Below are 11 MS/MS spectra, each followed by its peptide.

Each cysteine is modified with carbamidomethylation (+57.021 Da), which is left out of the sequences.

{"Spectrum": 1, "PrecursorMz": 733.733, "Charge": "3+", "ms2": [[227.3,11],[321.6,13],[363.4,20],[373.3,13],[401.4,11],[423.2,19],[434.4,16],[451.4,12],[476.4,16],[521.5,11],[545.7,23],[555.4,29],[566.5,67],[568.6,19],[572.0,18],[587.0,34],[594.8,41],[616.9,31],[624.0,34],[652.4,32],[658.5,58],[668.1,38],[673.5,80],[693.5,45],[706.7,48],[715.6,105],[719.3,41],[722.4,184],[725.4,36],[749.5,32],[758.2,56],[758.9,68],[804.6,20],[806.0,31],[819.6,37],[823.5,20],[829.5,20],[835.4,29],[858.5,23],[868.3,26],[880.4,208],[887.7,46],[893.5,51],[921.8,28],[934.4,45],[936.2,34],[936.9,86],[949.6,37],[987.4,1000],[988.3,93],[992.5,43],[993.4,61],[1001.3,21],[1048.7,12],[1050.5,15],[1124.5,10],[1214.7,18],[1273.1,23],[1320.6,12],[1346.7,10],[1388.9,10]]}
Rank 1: LITINEAVVDTSEIDSVKPR
Est. probability: 90%
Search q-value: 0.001 | Order not fixed by the main ion series: E6-A7, T11-E13, I14-R20
Explained peaks: 987.4 (y18 2+), 880.4 (y16 2+), 722.4 (y13 2+), 936.9 (y17 2+), 673.5 (y12 2+), 566.5 (y10 2+), 658.5 (y18 3+), 693.5 (b13 2+), 624.0 (y11 2+), 555.4 (b5)

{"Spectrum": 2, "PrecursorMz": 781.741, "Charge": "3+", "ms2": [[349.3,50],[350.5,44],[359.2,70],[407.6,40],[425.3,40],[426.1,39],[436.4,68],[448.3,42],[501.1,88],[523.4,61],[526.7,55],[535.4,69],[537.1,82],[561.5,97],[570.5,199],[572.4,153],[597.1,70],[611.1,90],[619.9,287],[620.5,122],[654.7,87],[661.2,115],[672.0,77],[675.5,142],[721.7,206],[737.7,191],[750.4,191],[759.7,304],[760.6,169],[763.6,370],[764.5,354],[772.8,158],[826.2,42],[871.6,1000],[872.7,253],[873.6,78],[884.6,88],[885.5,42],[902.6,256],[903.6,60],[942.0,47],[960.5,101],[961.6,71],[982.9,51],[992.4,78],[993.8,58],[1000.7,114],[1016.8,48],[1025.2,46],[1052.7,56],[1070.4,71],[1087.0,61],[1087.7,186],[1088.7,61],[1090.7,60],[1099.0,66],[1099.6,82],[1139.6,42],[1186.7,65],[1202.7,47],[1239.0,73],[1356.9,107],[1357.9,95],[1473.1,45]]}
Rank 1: (+42.01)-ADIVMTQTPASVSEPVGGTVTIK
Est. probability: 90%
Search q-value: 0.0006 | Order not fixed by the main ion series: A1-M5, T6-T8, P9-S11, P15-V16, T19-K23
Explained peaks: 871.6 (y9), 619.9 (b12-H2O 2+), 902.6 (b8), 872.7 (y9 isotope), 721.7 (y15 2+), 570.5 (b11-H2O 2+), 1087.7 (y11), 572.4 (b5), 675.5 (y7), 1000.7 (y10), 561.5 (y5), 884.6 (b8-H2O), 501.1 (y10 2+), 535.4 (y11-H2O 2+), 436.4 (y9 2+), 1186.7 (y12), 1088.7 (y11 isotope), 903.6 (b8 isotope), 1052.7 (b10-H2O), 826.2 (b16-H2O 2+)

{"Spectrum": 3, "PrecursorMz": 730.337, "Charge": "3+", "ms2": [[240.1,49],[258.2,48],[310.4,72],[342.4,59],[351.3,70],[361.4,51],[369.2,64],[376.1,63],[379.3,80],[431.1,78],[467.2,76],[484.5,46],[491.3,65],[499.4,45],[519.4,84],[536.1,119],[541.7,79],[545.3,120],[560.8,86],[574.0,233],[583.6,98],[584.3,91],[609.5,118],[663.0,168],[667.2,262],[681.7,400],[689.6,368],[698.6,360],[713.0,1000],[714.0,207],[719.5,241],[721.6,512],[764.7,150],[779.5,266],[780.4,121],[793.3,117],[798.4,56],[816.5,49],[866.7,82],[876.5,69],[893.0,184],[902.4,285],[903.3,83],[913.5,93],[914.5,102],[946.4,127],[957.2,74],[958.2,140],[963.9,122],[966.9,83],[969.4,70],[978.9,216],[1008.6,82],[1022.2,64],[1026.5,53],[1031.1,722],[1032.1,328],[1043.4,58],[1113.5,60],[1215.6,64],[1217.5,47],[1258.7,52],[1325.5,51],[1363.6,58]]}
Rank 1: KEEASSPGAGEGPAEEGTRDSK
Est. probability: 99%
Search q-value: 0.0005 | Order not fixed by the main ion series: E3-A4, P7-A9, G12-D20
Explained peaks: 1031.1 (y21 2+), 681.7 (b21 3+), 779.5 (y16 2+), 667.2 (y13 2+), 574.0 (y11 2+), 978.9 (b20 2+), 893.0 (y19-H2O 2+), 545.3 (b5), 914.5 (b10), 966.9 (y20 2+), 866.7 (y18 2+), 969.4 (b20-H2O 2+), 369.2 (b3-H2O), 1043.4 (b11), 1026.5 (b11-NH3), 240.1 (b2-H2O), 258.2 (b2)

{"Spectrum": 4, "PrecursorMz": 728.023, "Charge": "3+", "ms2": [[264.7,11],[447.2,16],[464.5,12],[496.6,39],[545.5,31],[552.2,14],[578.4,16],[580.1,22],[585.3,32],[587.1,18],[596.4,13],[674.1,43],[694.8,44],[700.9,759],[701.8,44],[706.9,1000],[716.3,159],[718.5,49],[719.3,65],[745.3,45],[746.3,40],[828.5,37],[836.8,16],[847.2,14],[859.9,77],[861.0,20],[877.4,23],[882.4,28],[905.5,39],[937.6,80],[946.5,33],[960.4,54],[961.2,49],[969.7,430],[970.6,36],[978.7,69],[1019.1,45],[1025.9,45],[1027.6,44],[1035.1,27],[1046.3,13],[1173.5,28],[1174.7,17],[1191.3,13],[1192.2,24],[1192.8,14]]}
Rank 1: LNCIEDEGGQALAHALQTNK
Est. probability: 90%
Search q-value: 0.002 | Order not fixed by the main ion series: N2-D6, E7-L12, A13-K20
Explained peaks: 719.3 (y14 2+), 960.4 (a9), 745.3 (b6), 1025.9 (y19-H2O 2+), 882.4 (y8), 1035.1 (y19 2+)

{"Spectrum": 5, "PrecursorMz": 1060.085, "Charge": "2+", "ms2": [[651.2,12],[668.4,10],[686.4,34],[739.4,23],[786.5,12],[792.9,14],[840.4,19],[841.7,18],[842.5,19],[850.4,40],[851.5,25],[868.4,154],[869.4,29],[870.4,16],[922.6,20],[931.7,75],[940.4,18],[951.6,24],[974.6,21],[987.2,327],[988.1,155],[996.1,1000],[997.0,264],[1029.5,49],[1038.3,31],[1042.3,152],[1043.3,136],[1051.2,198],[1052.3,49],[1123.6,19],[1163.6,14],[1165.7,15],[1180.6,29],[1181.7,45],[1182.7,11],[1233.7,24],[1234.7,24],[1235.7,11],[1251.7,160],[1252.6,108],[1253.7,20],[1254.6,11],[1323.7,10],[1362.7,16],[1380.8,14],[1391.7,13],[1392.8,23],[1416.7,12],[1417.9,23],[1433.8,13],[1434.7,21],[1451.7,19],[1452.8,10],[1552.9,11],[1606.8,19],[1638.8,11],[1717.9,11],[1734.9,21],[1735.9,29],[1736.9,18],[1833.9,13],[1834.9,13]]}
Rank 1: ERVPSVAEAPQLRPAGTAAAK
Est. probability: 99%
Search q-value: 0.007 | Order not fixed by the main ion series: E1-V3, P4-A7, P10-R13, P14-A19
Explained peaks: 987.2 (b20 2+), 1051.2 (precursor-H2O 2+), 1251.7 (y13), 868.4 (b8), 1252.6 (y13 isotope), 850.4 (b8-H2O), 686.4 (y8), 869.4 (b8 isotope), 1180.6 (y12), 1233.7 (y13-H2O), 951.6 (b19 2+), 739.4 (b7), 1734.9 (y18), 1434.7 (y15-NH3)

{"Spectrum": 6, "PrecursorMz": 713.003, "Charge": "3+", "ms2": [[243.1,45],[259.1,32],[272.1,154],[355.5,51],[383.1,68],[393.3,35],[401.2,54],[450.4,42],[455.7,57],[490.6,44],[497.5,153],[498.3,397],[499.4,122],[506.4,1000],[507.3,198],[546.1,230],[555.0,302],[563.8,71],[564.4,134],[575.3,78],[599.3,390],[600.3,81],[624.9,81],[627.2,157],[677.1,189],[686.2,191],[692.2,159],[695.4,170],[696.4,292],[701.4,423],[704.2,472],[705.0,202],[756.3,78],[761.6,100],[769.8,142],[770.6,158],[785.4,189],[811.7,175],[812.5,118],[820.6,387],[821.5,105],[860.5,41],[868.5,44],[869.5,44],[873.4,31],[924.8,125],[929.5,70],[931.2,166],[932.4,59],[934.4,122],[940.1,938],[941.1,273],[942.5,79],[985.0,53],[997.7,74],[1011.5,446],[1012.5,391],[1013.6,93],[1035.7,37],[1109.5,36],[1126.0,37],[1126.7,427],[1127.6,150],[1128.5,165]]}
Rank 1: NGSPNKQPSSEPEWTPEPR
Est. probability: 99%
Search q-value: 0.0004 | Order not fixed by the main ion series: N1-S3, P4-K6, Q7-S9, S10-E11, P12-E13, P18-R19
Explained peaks: 506.4 (y8 2+), 940.1 (y16 2+), 1011.5 (y8), 1126.7 (b11), 498.3 (y4), 599.3 (y5), 820.6 (b15 2+), 555.0 (b11-H2O 2+), 785.4 (y6), 677.1 (b13 2+), 931.2 (y16-H2O 2+), 770.6 (y13 2+), 627.2 (y16 3+), 272.1 (y2), 1127.6 (b11 isotope), 769.8 (b14 2+), 600.3 (y5 isotope), 563.8 (b11 2+), 383.1 (y3-H2O), 455.7 (b9 2+), 401.2 (y3), 1109.5 (b11-NH3), 393.3 (y6 2+), 259.1 (b3)

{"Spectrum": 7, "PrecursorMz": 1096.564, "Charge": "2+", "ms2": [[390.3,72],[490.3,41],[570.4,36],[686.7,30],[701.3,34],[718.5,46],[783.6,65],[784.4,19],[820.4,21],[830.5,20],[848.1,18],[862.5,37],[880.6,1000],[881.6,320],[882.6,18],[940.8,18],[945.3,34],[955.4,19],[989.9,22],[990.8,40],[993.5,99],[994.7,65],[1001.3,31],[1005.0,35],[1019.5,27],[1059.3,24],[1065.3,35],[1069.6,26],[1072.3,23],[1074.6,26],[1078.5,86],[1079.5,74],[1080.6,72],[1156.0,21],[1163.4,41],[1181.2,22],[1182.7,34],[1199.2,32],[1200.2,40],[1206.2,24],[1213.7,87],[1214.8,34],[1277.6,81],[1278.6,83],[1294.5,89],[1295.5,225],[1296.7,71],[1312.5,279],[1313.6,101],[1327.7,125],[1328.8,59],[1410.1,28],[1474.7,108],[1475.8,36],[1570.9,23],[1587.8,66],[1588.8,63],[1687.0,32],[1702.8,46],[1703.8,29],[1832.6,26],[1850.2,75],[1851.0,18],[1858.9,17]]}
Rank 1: SSCGNVLFNGYLPPPVFPVK
Est. probability: 99%
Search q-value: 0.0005 | Order not fixed by the main ion series: S1-N5, G10-Y11, P14-V16, F17-K20
Explained peaks: 880.6 (y8), 881.6 (y8 isotope), 1312.5 (b12), 1295.5 (b12-NH3), 1327.7 (y12), 1474.7 (y13), 1313.6 (b12 isotope), 993.5 (y9), 1294.5 (b12-H2O), 1213.7 (y11), 1296.7 (b12-NH3 isotope), 1587.8 (y14), 994.7 (y9 isotope), 783.6 (y7), 1588.8 (y14 isotope), 1328.8 (y12 isotope), 1702.8 (b16), 490.3 (y4), 862.5 (y8-H2O), 1475.8 (y13 isotope), 701.3 (b7-NH3), 1182.7 (b11-NH3), 1214.8 (y11 isotope), 1687.0 (y15), 1703.8 (b16 isotope), 1019.5 (b10-NH3), 1570.9 (y14-NH3), 784.4 (y7 isotope)

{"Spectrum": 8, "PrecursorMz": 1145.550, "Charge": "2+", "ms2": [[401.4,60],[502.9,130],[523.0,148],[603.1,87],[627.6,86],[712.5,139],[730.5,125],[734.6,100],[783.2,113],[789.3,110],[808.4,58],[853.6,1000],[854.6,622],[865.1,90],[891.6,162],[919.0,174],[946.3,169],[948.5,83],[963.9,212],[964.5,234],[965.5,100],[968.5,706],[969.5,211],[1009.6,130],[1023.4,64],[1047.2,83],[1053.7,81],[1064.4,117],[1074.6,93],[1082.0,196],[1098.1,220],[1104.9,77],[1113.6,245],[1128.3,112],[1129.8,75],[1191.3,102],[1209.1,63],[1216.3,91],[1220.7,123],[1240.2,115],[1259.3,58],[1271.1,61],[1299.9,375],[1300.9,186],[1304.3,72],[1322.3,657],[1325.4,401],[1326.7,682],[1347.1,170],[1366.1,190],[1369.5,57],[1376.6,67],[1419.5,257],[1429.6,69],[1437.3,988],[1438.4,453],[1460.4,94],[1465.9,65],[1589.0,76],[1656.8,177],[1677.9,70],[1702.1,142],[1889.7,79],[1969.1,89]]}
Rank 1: GEASEDLCEM(+15.99)ALDPELLLLR
Est. probability: 90%
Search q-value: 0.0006 | Order not fixed by the main ion series: G1-D6, C8-E9, M10-L12, P14-E15, L18-R20
Explained peaks: 853.6 (y7), 1437.3 (b13), 968.5 (y8), 1322.3 (b12), 854.6 (y7 isotope), 1438.4 (b13 isotope), 1299.9 (y11), 1419.5 (b13-H2O), 964.5 (y16-H2O 2+), 969.5 (y8 isotope), 1300.9 (y11 isotope), 1702.1 (y14), 627.6 (y5), 1889.7 (b17), 1589.0 (y13), 1304.3 (b12-H2O), 401.4 (y3)

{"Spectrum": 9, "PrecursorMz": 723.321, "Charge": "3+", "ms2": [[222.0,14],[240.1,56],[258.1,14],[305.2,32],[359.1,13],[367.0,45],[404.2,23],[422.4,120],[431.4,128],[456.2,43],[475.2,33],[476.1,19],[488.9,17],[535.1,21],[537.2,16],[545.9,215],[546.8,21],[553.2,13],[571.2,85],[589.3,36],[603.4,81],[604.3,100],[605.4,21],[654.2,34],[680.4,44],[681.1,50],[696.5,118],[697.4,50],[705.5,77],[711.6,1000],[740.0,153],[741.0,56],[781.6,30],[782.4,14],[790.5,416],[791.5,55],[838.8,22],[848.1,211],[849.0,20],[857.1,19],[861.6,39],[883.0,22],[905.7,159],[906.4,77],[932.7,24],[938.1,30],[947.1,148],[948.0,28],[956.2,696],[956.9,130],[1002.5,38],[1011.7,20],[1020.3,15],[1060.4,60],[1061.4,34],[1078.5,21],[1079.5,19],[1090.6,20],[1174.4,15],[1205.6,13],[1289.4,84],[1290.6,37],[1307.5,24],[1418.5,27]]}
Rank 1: EKTDDTSGEDNDEKEAVASK
Est. probability: 99%
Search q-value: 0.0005 | Order not fixed by the main ion series: G8-E9, N11-D12, A18-K20
Explained peaks: 956.2 (y18 2+), 790.5 (y15 2+), 545.9 (y10 2+), 848.1 (y16 2+), 905.7 (y17 2+), 740.0 (y14 2+), 947.1 (y18-H2O 2+), 431.4 (y8 2+), 422.4 (y8-H2O 2+), 696.5 (y13 2+), 604.3 (y6), 571.2 (b5-H2O), 1289.4 (b12-H2O), 603.4 (y11 2+), 1060.4 (b10-H2O), 240.1 (b2-H2O), 367.0 (y7 2+), 680.4 (y19 3+), 456.2 (b4-H2O), 861.6 (y8), 1002.5 (b19-H2O 2+), 1290.6 (b12-H2O isotope), 589.3 (b5), 654.2 (b12 2+), 475.2 (y5), 305.2 (y3), 1418.5 (b13-H2O), 932.7 (b17 2+), 1307.5 (b12), 404.2 (y4), 883.0 (b16 2+), 605.4 (y6 isotope), 1078.5 (b10), 1090.6 (y10), 1205.6 (y11)

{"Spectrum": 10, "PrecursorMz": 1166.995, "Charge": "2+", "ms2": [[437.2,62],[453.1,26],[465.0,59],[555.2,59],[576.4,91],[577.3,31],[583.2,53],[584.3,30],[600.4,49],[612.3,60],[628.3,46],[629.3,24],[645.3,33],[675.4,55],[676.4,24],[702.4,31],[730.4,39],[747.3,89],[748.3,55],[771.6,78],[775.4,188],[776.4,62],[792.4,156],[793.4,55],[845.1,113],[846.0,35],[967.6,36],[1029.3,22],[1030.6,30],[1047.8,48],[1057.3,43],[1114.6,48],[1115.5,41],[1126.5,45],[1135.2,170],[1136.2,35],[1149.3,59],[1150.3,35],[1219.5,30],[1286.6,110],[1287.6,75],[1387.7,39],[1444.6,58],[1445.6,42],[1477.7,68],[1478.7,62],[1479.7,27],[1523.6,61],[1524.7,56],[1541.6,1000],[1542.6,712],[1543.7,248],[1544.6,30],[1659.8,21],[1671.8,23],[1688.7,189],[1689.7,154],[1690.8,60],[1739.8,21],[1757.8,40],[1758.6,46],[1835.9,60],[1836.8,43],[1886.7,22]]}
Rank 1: YGNYFFPGTGDM(+15.99)YEVGAESGR
Est. probability: 99%
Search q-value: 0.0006 | Order not fixed by the main ion series: Y1-Y4, G10-D11, Y13-E14, G16-R21
Explained peaks: 1541.6 (y15), 1542.6 (y15 isotope), 1688.7 (y16), 775.4 (b6-NH3), 792.4 (b6), 1689.7 (y16 isotope), 845.1 (y16 2+), 1286.6 (y12), 576.4 (y6), 771.6 (y15 2+), 1287.6 (y12 isotope), 776.4 (b6-NH3 isotope), 1523.6 (y15-H2O), 1835.9 (y17), 1444.6 (y14), 675.4 (y7), 793.4 (b6 isotope), 1114.6 (y10), 1758.6 (b15 isotope), 628.3 (b5-NH3), 1836.8 (y17 isotope), 1445.6 (y14 isotope), 1115.5 (y10 isotope), 1757.8 (b15), 1387.7 (y13), 967.6 (y9), 645.3 (b5), 577.3 (y6 isotope), 1030.6 (b9-NH3), 1219.5 (b11), 629.3 (b5-NH3 isotope), 676.4 (y7 isotope), 1671.8 (y16-NH3), 1029.3 (b9-H2O), 1739.8 (b15-H2O)

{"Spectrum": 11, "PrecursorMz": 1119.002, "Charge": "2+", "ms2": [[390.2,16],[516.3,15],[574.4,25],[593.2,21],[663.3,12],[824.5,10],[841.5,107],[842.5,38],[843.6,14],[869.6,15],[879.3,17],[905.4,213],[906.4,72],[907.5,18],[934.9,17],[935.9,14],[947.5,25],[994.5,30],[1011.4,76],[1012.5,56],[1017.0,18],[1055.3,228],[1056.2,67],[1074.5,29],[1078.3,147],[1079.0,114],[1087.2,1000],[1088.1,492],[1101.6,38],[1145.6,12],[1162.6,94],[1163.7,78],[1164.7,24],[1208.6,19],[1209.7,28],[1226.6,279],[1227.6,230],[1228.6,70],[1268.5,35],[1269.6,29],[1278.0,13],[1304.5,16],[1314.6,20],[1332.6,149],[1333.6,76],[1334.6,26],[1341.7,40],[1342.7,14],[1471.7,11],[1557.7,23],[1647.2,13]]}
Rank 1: AAYLNM(+15.99)SEDPSHPSM(+15.99)ALNTR
Est. probability: 90%
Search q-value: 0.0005 | Order not fixed by the main ion series: A1-M6, S7-E8, P10-H12, P13-M15, A16-L17, N18-R20
Explained peaks: 1226.6 (y11), 1227.6 (y11 isotope), 905.4 (y8), 1332.6 (b12), 1333.6 (b12 isotope), 1011.4 (b9), 906.4 (y8 isotope), 1012.5 (b9 isotope), 1341.7 (y12), 994.5 (b9-NH3), 1074.5 (y19-H2O 2+), 574.4 (y5), 1557.7 (y14), 1314.6 (b12-H2O), 1208.6 (y11-H2O), 390.2 (y3), 516.3 (b5-NH3), 1342.7 (y12 isotope), 663.3 (b6-NH3)

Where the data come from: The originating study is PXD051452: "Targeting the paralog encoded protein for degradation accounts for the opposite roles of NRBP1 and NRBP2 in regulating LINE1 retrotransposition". The sample material stems from Homo sapiens. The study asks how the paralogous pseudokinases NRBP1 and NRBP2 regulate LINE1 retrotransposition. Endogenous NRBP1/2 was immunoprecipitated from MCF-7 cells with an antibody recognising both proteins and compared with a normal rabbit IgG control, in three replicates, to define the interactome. The sample was digested using trypsin. Expect fragment mass errors of up to 0.5 m/z.